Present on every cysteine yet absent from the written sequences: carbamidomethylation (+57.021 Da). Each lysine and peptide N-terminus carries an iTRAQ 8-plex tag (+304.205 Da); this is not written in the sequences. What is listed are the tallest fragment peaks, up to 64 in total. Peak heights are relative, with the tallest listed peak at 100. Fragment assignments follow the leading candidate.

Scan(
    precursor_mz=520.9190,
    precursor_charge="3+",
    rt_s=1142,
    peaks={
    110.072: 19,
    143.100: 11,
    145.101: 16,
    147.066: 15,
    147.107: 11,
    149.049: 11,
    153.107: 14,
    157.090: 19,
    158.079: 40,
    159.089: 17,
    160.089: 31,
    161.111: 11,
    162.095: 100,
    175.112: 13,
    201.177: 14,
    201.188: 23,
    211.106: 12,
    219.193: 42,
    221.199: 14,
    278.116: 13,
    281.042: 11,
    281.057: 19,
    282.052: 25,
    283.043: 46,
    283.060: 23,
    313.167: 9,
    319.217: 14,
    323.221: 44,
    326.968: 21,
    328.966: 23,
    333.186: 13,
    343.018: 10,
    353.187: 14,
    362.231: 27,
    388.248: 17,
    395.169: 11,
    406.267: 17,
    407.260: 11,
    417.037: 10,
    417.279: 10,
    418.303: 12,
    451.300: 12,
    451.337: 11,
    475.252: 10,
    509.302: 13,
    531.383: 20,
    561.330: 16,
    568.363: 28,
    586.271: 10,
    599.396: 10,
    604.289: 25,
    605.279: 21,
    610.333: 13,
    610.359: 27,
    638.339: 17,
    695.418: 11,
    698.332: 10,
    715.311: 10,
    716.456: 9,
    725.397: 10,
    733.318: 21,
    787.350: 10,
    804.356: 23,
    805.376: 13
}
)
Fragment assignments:
610.359: b3
604.289: y4
804.356: y6
733.318: y5
110.072: immonium H
406.267: b1
586.271: y4-H2O
475.252: y3
715.311: y5-H2O
787.350: y6-NH3
Candidates:
* TFGM(+15.99)AEEYHR	high
Formula: C61[13C]7H101N18[15N]O21S; Calculated monoisotopic mass: 1559.7345 Da; Explained intensity: 14%; Backbone bonds with an ion: 6 of 9; From protein: Nuclear pore complex protein Nup93 (NUP93, A0ABI7W4L6); Organism: Felis catus; Measured neutral mass: 1559.735 Da; Stretches of unproven order: F2-G3, Y8-R10

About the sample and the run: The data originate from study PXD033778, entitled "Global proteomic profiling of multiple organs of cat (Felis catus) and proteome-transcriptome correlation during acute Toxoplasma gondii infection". Organism(s): Felis catus. The sample: time: 7 days post-infection. Proteolysis: trypsin. The mass spectrometer was TripleTOF 5600.